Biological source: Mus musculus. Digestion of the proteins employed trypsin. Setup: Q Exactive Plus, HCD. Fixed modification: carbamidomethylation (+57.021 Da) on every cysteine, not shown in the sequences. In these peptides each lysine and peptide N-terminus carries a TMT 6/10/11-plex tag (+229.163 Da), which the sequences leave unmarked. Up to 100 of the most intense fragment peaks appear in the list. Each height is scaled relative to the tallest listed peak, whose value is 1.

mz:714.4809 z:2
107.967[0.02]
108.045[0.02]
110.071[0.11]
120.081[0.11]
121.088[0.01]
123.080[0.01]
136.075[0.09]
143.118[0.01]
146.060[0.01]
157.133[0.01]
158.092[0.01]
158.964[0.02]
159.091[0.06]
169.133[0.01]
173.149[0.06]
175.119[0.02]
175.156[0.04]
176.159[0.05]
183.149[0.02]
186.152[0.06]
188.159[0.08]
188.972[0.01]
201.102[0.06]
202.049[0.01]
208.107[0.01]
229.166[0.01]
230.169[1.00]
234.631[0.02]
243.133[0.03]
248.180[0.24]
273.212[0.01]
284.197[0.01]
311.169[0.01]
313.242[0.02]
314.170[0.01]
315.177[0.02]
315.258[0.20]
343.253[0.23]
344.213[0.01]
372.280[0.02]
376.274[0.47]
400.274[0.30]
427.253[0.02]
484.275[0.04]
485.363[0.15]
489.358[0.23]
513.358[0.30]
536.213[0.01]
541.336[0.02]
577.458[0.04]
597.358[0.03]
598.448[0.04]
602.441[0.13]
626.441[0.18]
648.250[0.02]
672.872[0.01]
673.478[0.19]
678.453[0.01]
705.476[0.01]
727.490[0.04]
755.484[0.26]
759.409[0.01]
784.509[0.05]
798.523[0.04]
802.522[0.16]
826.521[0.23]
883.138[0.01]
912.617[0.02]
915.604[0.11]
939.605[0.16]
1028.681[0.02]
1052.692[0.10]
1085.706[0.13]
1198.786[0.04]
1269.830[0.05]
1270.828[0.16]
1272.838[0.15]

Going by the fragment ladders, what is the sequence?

Converting the precursor at m/z 714.4809 (2+) to neutral mass gives 1426.947 Da.

Beginning at water plus a proton (19.018), read the y ions from the C-terminus:
y1 376.274: +357.256 = K(+229.16)
y2 489.358: +113.084 = L/I
y3 602.441: +113.083 = L/I
y4 673.478: +71.037 = A
y5 802.522: +129.044 = E
y6 915.604: +113.082 = L/I
y7 1028.681: +113.077 = L/I
y8 1085.706: +57.025 = G
Remainder from the last y ion to MH+: 342.25 = L/I with the terminal +229.16

b ions read from the N-terminal end; the starting point is a proton (1.007):
b1 343.253: +342.246 = L/I with the terminal +229.16
b2 400.274: +57.021 = G
b3 513.358: +113.084 = L/I
b4 626.441: +113.083 = L/I
b5 755.484: +129.043 = E
b6 826.521: +71.037 = A
b7 939.605: +113.084 = L/I
b8 1052.692: +113.087 = L/I
Step from the last b ion to MH+ less water: 357.25 = K(+229.16)

Match = LGLLEALLK, mass (calc.) = 1426.953 Da. Telling L from I takes more than these masses.

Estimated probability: 0.99
Ion assignments: 230.169 = intact tag | 243.133 = internal LE | 284.197 = internal GLL | 314.170 = internal LEA | 315.258 = a1 | 343.253 = b1 | 372.280 = a2 | 376.274 = y1 | 400.274 = b2 | 427.253 = internal LLEA | 485.363 = a3 | 489.358 = y2 | 513.358 = b3 | 598.448 = a4 | 602.441 = y3 | 626.441 = b4 | 673.478 = y4 | 705.476 = prec-H2O++ | 727.490 = a5 | 755.484 = b5 | 784.509 = y5-H2O | 798.523 = a6 | 802.522 = y5 | 826.521 = b6 | 915.604 = y6 | 939.605 = b7 | 1028.681 = y7 | 1052.692 = b8 | 1085.706 = y8